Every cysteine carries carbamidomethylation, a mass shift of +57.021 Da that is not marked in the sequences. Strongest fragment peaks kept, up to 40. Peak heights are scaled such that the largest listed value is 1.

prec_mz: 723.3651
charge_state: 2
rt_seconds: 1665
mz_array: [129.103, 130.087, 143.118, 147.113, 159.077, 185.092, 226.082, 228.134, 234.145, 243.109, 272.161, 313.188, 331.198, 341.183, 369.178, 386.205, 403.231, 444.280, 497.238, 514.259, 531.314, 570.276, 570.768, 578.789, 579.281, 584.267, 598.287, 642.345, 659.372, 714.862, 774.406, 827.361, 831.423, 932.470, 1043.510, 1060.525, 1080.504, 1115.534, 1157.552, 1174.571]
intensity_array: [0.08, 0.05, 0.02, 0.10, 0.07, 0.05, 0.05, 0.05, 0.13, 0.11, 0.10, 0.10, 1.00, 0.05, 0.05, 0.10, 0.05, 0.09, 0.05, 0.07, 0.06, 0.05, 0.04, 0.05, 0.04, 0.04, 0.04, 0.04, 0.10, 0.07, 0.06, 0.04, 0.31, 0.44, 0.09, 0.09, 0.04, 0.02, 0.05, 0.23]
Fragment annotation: 147.113 y1 +K, 234.145 y2 +S, 331.198 y3 +P, 444.280 y4 +L, 531.314 y5 +S, 659.372 y6 +Q, 774.406 y7 +D, 831.423 y8 +G, 932.470 y9 +T, 1060.525 y10 +Q, 1174.571 y11 +N, 159.077 b2 +TG, 272.161 b3 +I, 386.205 b4 +N, 514.259 b5 +Q, 1115.534 b11, 129.103 y1-H2O, 130.087 y1-NH3, 313.188 y3-H2O, 642.345 y6-NH3, 1043.510 y10-NH3, 1157.552 y11-NH3, 578.789 y11-H2O^2+, 579.281 y11-NH3^2+, 369.178 b4-NH3, 497.238 b5-NH3, 598.287 b6-NH3, 185.092 int(PS), 228.134 int(IN), 243.109 int(NQ)
Interpretation: TGINQTGDQSLPSK - 0.99
Modifications: none | Monoisotopic mass: 1444.7158 Da | Explained intensity: 89% | Source protein: Protein kinase C and casein kinase substrate in neurons protein 2 (PACSIN2, Q9UNF0) | Position in protein: 327-340 | Organism: Homo sapiens | Measured neutral mass: 1444.716 Da | Stretches of unproven order: T1-G2

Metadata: Species: Homo sapiens. Precursors were fragmented using HCD.